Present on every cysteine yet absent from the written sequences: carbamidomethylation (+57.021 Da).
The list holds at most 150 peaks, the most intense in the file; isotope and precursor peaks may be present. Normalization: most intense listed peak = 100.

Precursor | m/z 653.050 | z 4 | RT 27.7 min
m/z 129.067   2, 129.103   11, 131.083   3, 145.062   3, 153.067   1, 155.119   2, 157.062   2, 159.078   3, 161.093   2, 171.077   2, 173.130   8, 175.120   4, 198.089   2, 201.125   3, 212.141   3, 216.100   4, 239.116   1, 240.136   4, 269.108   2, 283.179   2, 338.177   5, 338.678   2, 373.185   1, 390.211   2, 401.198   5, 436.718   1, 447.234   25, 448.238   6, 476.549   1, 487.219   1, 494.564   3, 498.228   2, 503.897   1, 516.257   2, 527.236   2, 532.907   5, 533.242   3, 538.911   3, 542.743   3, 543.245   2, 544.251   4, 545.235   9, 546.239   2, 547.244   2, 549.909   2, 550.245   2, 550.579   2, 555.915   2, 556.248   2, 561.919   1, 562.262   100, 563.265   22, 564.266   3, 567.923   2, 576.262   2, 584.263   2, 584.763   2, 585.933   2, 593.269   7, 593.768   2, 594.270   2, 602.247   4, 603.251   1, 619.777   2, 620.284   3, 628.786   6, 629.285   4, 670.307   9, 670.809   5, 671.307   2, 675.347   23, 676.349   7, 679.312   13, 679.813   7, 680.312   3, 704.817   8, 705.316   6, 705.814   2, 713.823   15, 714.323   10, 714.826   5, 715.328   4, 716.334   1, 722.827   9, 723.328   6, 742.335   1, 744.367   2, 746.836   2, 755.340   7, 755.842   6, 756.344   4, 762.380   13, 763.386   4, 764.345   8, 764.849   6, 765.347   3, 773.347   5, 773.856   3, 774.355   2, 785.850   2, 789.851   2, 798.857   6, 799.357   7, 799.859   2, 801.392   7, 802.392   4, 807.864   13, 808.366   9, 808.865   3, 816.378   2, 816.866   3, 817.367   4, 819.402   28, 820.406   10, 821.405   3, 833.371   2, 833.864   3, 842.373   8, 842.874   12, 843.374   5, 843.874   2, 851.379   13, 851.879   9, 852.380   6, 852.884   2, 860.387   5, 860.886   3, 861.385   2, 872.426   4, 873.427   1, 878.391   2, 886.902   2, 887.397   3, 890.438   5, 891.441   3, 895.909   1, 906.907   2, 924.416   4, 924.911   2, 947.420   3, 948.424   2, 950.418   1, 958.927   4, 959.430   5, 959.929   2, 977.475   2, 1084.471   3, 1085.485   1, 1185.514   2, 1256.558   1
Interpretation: KQDDDITMHTATSTSSAGSLN[+0.9840]GNTR
Confidence: very high
Modifications: deamidation on N21
Formula: C102H169N33O45S
Monoisotopic mass: 2608.1671 Da
Backbone bonds with an ion: 19 of 24
Source protein: Sequestosome-1-like isoform X1 (LOC113496361, A0A7E5VT66)
Residues: 388-412
Organism: Trichoplusia ni
Observed mass: 2608.171 Da
Ions assigned: 129.07 (AG internal), 131.08 (SA-CO internal), 145.06 (GS internal), 159.08 (SA internal), 173.13 (SL-CO internal), 175.12 (y1), 198.09 (NT-H2O internal), 201.13 (SL internal), 216.10 (NT internal), 239.12 (HT internal), 240.14 (b2-NH3), 269.11 (MH internal), 338.18 (y6²⁺), 338.68 (y6²⁺ M+1), 373.19 (y3-NH3), 390.21 (y3), 401.20 (y8-H2O²⁺), 436.72 (y9-H2O²⁺), 447.23 (y4), 448.24 (y4 M+1), 487.22 (b4), 542.74 (b9²⁺), 543.25 (b9²⁺ M+1), 544.25 (y5-H2O), 545.24 (y5-NH3), 546.24 (y5-NH3 M+1), 562.26 (y5), 563.27 (y5 M+1), 564.27 (y5 M+2), 584.26 (b10-H2O²⁺), 584.76 (b10-H2O²⁺ M+1), 593.27 (b10²⁺), 593.77 (b10²⁺ M+1), 594.27 (b10²⁺ M+2), 602.25 (b5), 603.25 (b5 M+1), 619.78 (b11-H2O²⁺), 620.28 (b11-H2O²⁺ M+1), 628.79 (b11²⁺), 629.29 (b11²⁺ M+1), 670.31 (b12-H2O²⁺), 670.81 (b12-H2O²⁺ M+1), 671.31 (b12-H2O²⁺ M+2), 675.35 (y6), 676.35 (y6 M+1), 679.31 (b12²⁺), 679.81 (b12²⁺ M+1), 680.31 (b12²⁺ M+2), 713.82 (b13-H2O²⁺), 714.32 (b13-H2O²⁺ M+1), 714.83 (b13-H2O²⁺ M+2), 715.33 (b13-H2O²⁺ M+3), 722.83 (b13²⁺), 723.33 (b13²⁺ M+1), 744.37 (y7-H2O), 762.38 (y7), 763.39 (y7 M+1), 764.35 (b14-H2O²⁺), 764.85 (b14-H2O²⁺ M+1), 765.35 (b14-H2O²⁺ M+2), 773.35 (b14²⁺), 773.86 (b14²⁺ M+1), 774.36 (b14²⁺ M+2), 799.36 (b7-NH3), 801.39 (y8-H2O), 802.39 (y8-H2O M+1), 807.86 (b15-H2O²⁺), 808.37 (b15-H2O²⁺ M+1), 808.87 (b15-H2O²⁺ M+2), 816.38 (b7), 816.87 (b15²⁺), 817.37 (b15²⁺ M+1), 819.40 (y8), 820.41 (y8 M+1), 821.41 (y8 M+2), 851.38 (b16-H2O²⁺), 851.88 (b16-H2O²⁺ M+1), 852.38 (b16-H2O²⁺ M+2), 852.88 (b16-H2O²⁺ M+3), 860.39 (b16²⁺), 860.89 (b16²⁺ M+1), 861.39 (b16²⁺ M+2), 872.43 (y9-H2O), 873.43 (y9-H2O M+1), 886.90 (b17-H2O²⁺), 887.40 (b17-NH3²⁺), 890.44 (y9), 891.44 (y9 M+1), 895.91 (b17²⁺), 924.42 (b18²⁺), 924.91 (b18²⁺ M+1), 947.42 (b8), 948.42 (b8 M+1), 958.93 (b19-H2O²⁺), 959.43 (b19-H2O²⁺ M+1), 959.93 (b19-H2O²⁺ M+2), 977.48 (y10), 1084.47 (b9), 1256.56 (b11)

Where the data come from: The material is from Trichoplusia ni. Recorded for this sample: strain: High Five cells; material: purified recombinant human UBR4/KCMF1/CALM1 complex with copurified insect proteins; extract: HisTrap affinity and size-exclusion purification. The sample was digested using trypsin. The peptide ions were fragmented by HCD; the mass spectrometer was Orbitrap Exploris 480.